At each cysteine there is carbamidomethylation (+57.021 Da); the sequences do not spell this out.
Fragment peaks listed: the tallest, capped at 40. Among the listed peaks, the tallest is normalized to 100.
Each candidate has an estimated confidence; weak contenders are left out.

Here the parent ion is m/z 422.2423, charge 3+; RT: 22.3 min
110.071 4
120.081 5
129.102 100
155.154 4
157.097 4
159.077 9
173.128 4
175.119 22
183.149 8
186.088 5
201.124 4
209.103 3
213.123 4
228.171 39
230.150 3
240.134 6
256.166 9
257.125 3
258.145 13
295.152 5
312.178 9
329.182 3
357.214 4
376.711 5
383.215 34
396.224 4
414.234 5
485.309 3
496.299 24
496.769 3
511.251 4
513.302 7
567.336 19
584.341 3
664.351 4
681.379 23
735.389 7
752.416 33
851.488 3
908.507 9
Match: KVEGVYTNARK
P(correct): 0.85
PTMs: none | Molecular formula: C55H93N17O17 | Calculated monoisotopic mass: 1263.6935 Da | Precursor error: +9.1 ppm | Intensity explained: 48% | Bonds covered: 4 of 10 | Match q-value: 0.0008 | Measured neutral mass: 1263.705 Da
Interpreted peaks:
- 129.102: y1-H2O+
- 228.171: b2+
- 752.416: y6+
- 908.507: y8+
- 735.389: y6-NH3+
- 513.302: b5+
- 414.234: b4+
- 376.711: y6++
- 396.224: b4-H2O+
- 357.214: b3+
- 485.309: a5+
- 851.488: y7+

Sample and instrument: The sample was digested using trypsin. Run on Q Exactive.